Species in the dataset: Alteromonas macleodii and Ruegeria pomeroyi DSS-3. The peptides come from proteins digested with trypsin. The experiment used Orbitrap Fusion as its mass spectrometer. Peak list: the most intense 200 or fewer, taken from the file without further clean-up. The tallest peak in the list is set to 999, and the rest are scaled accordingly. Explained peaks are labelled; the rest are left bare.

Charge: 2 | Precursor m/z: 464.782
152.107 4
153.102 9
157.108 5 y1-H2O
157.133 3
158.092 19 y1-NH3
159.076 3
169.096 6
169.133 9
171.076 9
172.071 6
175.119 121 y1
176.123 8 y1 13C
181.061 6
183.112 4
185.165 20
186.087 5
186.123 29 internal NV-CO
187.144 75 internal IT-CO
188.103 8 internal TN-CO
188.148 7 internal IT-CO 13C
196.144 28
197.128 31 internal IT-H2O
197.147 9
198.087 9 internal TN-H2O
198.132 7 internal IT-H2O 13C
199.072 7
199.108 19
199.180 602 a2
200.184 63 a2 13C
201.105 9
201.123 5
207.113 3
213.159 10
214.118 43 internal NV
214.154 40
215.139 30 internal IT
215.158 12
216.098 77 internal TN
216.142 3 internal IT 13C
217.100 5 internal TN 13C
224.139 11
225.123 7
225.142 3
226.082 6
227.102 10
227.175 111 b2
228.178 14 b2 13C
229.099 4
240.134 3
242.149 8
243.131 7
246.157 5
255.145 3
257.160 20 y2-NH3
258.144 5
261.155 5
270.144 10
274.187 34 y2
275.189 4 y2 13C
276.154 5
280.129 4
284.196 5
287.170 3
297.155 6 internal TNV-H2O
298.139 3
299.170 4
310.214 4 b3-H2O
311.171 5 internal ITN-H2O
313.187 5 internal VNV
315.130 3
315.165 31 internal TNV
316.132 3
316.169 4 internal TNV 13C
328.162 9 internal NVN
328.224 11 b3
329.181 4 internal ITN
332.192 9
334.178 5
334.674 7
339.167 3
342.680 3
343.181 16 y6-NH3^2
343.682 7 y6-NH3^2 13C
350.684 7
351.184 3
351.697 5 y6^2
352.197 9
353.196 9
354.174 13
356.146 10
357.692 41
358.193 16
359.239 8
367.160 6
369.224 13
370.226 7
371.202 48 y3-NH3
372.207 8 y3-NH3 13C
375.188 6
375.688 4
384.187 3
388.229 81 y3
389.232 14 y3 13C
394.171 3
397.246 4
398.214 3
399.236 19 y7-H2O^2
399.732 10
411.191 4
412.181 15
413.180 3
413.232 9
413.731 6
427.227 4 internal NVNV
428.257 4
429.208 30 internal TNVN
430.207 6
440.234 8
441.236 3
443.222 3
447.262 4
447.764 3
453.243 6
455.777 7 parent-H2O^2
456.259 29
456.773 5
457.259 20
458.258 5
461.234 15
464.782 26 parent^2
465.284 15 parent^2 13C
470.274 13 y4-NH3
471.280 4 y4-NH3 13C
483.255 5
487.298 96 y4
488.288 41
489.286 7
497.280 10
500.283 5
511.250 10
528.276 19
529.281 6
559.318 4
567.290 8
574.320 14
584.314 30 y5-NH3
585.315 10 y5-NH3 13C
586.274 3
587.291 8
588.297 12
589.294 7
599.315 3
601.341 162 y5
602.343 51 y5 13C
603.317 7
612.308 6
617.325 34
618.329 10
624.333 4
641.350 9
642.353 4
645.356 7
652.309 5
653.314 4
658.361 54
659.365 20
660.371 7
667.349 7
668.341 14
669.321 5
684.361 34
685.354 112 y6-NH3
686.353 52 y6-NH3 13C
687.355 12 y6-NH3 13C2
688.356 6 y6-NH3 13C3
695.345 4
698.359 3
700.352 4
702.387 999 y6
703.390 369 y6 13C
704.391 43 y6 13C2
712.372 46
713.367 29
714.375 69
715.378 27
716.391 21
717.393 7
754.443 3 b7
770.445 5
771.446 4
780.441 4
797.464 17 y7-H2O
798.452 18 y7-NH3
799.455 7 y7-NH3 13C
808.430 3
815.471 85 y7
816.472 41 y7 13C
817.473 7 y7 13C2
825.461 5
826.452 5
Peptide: LITNVNVR - 0.99
Modified residues: none; Calculated mass: 927.5502 Da; From protein: Bacterial type II/III secretion system protein (SPO3087, Q5LNW6); Species: Ruegeria pomeroyi; Order taken from the database: none